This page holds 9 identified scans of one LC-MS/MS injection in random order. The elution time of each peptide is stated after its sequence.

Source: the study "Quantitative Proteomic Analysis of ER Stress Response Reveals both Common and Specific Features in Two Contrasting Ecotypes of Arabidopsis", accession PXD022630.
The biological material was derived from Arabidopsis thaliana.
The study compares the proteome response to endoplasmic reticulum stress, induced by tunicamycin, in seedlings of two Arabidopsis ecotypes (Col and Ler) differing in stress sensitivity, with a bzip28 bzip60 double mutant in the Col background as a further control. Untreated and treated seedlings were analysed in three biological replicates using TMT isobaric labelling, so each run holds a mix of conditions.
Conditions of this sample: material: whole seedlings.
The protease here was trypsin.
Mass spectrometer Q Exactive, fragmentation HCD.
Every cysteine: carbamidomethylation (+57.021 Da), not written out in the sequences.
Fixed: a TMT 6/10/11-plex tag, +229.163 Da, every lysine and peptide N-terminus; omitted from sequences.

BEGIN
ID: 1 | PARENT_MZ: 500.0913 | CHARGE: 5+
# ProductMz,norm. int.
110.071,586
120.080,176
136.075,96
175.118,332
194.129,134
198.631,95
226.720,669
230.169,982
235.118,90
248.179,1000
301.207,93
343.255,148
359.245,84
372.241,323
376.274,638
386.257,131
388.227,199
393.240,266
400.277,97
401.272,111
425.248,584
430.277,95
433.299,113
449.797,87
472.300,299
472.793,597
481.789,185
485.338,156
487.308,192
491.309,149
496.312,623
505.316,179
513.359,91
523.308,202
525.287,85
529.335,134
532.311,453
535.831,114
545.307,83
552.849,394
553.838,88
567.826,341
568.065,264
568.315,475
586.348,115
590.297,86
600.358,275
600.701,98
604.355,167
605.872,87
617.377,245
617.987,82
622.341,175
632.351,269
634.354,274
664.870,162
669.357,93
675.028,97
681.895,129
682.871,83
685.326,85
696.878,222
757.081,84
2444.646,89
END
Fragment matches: 376.274: y1 +K, 505.316: y2 +E, 634.354: y3 +E, 496.312: y4++ +K, 552.849: y5++ +L, 617.377: y6++ +E, 681.895: y7++ +E, 425.248: b3++ +KM(ox)D, 481.789: b4++ +L, 532.311: b5++ +T, 567.826: b6++ +A, 632.351: b7++ +E, 696.878: b8++ +E, 359.245: y1-NH3, 487.308: y2-H2O, 523.308: b5-H2O++, 230.169: cleaved tag
Peptide: KM(ox)DLTAEELKEEK
Certainty: very high, 99%
Other candidates: none
Elution time: 18.0 minutes

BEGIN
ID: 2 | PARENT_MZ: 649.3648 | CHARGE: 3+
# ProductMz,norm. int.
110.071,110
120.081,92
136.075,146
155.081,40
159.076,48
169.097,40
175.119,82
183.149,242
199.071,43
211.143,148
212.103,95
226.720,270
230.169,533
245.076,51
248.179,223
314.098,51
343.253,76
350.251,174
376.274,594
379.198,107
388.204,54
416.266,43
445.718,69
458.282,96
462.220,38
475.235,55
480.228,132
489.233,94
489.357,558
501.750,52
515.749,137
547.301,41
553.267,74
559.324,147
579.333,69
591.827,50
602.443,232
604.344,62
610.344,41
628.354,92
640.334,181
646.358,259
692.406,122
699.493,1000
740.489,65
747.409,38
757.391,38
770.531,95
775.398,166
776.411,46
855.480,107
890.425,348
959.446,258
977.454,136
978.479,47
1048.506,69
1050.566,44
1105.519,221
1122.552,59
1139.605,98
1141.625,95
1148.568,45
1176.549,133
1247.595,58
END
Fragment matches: 376.274: y1 +K, 489.357: y2 +L, 602.443: y3 +L, 699.493: y4 +P, 350.251: y4++, 770.531: y5 +A, 343.253: b1 +L, 458.282: b2 +D, 559.324: b3 +T, 646.358: b4 +S, 775.398: b5 +E, 890.425: b6 +D, 977.454: b7 +S, 1048.506: b8 +A, 1105.519: b9 +G, 1176.549: b10 +A, 1247.595: b11 +A, 628.354: b4-H2O, 757.391: b5-H2O, 959.446: b7-H2O, 747.409: a5, 1148.568: a10, 159.076: internal-SA, 169.097: internal-AP, 183.149: internal-PL-CO, 211.143: internal-PL, 245.076: internal-ED, 230.169: cleaved tag, 776.411: b5 isotope
Peptide: LDTSEDSAGAAPLLK
Certainty: very high, 99%
Other candidates: none
Elution time: 29.8 minutes

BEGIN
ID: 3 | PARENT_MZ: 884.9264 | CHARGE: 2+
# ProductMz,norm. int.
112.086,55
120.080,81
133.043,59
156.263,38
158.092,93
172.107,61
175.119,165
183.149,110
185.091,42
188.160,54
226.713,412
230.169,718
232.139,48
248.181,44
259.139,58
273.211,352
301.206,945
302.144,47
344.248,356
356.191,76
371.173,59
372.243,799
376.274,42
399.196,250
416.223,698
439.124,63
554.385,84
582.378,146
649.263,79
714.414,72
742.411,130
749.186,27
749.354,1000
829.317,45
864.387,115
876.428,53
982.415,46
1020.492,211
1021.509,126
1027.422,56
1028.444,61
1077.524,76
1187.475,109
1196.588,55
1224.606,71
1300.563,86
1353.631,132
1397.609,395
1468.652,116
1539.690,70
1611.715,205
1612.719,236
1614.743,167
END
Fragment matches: 175.119: y1 +R, 232.139: y2 +G, 416.223: y4 +PS, 749.354: y7 +GFE, 864.387: y8 +D, 1187.475: y10 +CY, 1300.563: y11 +I, 1397.609: y12 +P, 1468.652: y13 +A, 301.206: b1 +A, 372.243: b2 +A, 582.378: b4 +PI, 742.411: b5 +C, 1020.492: b7 +YD, 1077.524: b8 +G, 1353.631: b10 +FE, 158.092: y1-NH3, 302.144: y3-NH3, 399.196: y4-NH3, 273.211: a1, 344.248: a2, 554.385: a4, 714.414: a5, 185.091: internal-PS, 371.173: internal-PIC, 439.124: internal-CYD, 649.263: internal-PICYD, 112.086: immonium R-NH3, 120.080: immonium F, 133.043: immonium C(cam), 230.169: cleaved tag, 1021.509: b7 isotope
Peptide: AAPICYDGFEPSGR
Certainty: very high, 99%
Other candidates: none
Elution time: 24.1 minutes

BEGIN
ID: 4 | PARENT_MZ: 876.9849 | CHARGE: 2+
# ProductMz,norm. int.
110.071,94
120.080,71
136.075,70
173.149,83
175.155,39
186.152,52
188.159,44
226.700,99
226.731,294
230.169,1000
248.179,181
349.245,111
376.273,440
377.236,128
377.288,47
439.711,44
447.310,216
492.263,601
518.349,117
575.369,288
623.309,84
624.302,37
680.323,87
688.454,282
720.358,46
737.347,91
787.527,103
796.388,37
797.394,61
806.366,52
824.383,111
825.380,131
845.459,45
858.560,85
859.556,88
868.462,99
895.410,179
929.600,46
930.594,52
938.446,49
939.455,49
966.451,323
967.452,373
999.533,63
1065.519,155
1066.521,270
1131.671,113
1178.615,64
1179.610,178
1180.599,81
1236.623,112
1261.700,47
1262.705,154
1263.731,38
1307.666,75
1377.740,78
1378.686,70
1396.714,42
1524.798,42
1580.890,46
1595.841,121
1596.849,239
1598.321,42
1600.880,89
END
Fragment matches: 376.273: y1 +K, 447.310: y2 +A, 518.349: y3 +A, 575.369: y4 +G, 688.454: y5 +L, 787.527: y6 +V, 858.560: y7 +A, 929.600: y8 +A, 1261.700: y12, 377.236: b1 +F, 492.263: b2 +D, 623.309: b3 +M, 680.323: b4 +G, 737.347: b5 +G, 824.383: b6 +S, 895.410: b7 +A, 966.451: b8 +A, 1065.519: b9 +V, 1178.615: b10 +L, 806.366: b6-H2O, 349.245: a1, 796.388: a6, 938.446: a8, 868.462: p-NH3++, 120.080: immonium F, 230.169: cleaved tag, 624.302: b3 isotope, 859.556: y7 isotope, 930.594: y8 isotope, 939.455: a8 isotope, 967.452: b8 isotope
Peptide: FDMGGSAAVLGAAK
Certainty: very high, 99%
Other candidates: none
Elution time: 33.4 minutes

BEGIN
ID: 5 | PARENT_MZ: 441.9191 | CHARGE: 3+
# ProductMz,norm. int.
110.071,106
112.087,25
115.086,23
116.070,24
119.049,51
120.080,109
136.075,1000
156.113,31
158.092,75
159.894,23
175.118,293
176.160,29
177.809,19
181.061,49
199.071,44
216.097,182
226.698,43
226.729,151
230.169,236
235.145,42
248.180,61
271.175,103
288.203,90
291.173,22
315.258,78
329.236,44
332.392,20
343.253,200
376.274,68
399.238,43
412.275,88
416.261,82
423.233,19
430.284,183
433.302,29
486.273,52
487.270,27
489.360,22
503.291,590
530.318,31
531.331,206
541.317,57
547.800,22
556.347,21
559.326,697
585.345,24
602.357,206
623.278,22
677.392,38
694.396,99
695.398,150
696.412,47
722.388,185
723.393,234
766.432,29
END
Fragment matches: 175.118: y1 +R, 288.203: y2 +L, 416.261: y3 +Q, 503.291: y4 +S, 602.357: y5 +V, 343.253: b1 +I, 430.284: b2 +S, 559.326: b3 +E, 722.388: b4 +Y, 158.092: y1-NH3, 271.175: y2-NH3, 399.238: y3-NH3, 412.275: b2-H2O, 541.317: b3-H2O, 315.258: a1, 531.331: a3, 694.396: a4, 216.097: internal-SQ, 112.087: immonium R-NH3, 136.075: immonium Y, 230.169: cleaved tag
Peptide: ISEYVSQLR
Certainty: very high, 99%
Other candidates: none
Elution time: 26.4 minutes

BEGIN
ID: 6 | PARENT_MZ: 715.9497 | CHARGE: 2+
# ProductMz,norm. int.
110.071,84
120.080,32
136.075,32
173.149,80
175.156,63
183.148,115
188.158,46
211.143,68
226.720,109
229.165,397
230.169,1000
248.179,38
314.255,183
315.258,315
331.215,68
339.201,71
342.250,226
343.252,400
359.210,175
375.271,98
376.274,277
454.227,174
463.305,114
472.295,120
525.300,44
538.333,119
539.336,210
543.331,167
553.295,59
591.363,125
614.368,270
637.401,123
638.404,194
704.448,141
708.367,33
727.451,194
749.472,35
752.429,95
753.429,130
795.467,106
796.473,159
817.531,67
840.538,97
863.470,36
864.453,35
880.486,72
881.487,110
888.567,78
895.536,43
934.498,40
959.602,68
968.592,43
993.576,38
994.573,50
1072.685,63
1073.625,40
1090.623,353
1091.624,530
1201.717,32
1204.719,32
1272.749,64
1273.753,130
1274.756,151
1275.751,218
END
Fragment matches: 376.274: y1 +K, 463.305: y2 +S, 591.363: y3 +Q, 704.448: y4 +I, 817.531: y5 +I, 888.567: y6 +A, 959.602: y7 +A, 1072.685: y8 +L, 359.210: b1 +E, 472.295: b2 +L, 543.331: b3 +A, 614.368: b4 +A, 727.451: b5 +I, 840.538: b6 +I, 968.592: b7 +Q, 331.215: a1, 230.169: cleaved tag
Peptide: ELAAIIQSK
Certainty: very high, 99%
Other candidates: none
Elution time: 31.6 minutes

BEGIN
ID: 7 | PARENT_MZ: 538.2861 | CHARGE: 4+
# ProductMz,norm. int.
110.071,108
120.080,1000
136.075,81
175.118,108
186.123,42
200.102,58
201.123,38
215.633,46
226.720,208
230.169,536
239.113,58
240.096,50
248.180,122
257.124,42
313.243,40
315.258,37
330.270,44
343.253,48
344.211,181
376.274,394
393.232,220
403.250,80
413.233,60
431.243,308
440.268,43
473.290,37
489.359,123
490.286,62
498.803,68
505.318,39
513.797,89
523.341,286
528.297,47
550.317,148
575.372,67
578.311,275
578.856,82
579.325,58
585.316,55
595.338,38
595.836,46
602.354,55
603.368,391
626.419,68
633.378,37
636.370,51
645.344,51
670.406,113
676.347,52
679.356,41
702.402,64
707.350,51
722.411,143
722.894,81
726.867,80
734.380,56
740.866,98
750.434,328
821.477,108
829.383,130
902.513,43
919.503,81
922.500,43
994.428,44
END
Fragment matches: 376.274: y1 +K, 523.341: y2 +F, 670.406: y3 +F, 578.856: y5++ +KE, 636.370: y6++ +D, 344.211: b2 +GG, 431.243: b3 +S, 578.311: b4 +F, 707.350: b5 +E, 994.428: b8 +GDD, 676.347: b9++ +K, 740.866: b10++ +E, 413.233: b3-H2O, 403.250: a3, 550.317: a4, 679.356: a5, 473.290: internal-DK, 645.344: internal-GDDK, 120.080: immonium F, 230.169: cleaved tag
Peptide: GGSFEGDDKEFFK
Certainty: very high, 99%
Other candidates: none
Elution time: 25.8 minutes

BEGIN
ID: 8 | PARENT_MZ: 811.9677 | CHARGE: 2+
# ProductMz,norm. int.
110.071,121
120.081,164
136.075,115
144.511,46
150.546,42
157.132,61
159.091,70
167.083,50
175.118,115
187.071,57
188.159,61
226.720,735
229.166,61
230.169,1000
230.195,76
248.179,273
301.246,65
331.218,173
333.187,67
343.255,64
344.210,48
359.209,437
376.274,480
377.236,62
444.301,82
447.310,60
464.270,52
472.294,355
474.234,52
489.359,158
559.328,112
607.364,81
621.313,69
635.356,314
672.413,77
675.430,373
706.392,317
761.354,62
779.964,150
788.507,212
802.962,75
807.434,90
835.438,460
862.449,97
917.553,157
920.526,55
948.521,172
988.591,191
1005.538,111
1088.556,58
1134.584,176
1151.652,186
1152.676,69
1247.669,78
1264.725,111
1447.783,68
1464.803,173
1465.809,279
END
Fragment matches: 376.274: y1 +K, 489.359: y2 +L, 675.430: y4 +GE, 788.507: y5 +I, 917.553: y6 +E, 988.591: y7 +A, 1151.652: y8 +Y, 1264.725: y9 +L, 359.209: b1 +E, 472.294: b2 +L, 635.356: b3 +Y, 706.392: b4 +A, 835.438: b5 +E, 948.521: b6 +I, 1005.538: b7 +G, 1134.584: b8 +E, 1247.669: b9 +L, 331.218: a1, 444.301: a2, 607.364: a3, 807.434: a5, 920.526: a6, 802.962: p-H2O++, 187.071: internal-GE, 136.075: immonium Y, 230.169: cleaved tag
Peptide: ELYAEIGELK
Certainty: very high, 99%
Other candidates: none
Elution time: 34.9 minutes

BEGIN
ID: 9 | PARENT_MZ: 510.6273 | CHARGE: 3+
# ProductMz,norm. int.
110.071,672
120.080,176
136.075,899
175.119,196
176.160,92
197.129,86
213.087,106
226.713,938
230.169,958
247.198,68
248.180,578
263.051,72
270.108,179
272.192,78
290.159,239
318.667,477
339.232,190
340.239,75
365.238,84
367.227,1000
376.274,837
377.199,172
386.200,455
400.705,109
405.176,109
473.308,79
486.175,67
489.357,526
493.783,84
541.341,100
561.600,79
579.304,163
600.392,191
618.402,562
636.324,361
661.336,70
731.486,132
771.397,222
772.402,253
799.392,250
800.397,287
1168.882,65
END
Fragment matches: 376.274: y1 +K, 489.357: y2 +L, 618.402: y3 +E, 731.486: y4 +I, 367.227: b1 +H, 579.304: b3 +PD, 290.159: b3++, 636.324: b4 +G, 318.667: b4++, 799.392: b5 +Y, 600.392: y3-H2O, 339.232: a1, 771.397: a5, 213.087: internal-PD, 270.108: internal-PDG, 110.071: immonium H, 136.075: immonium Y, 230.169: cleaved tag, 340.239: a1 isotope
Peptide: HPDGYIELK
Certainty: very high, 99%
Other candidates: none
Elution time: 17.6 minutes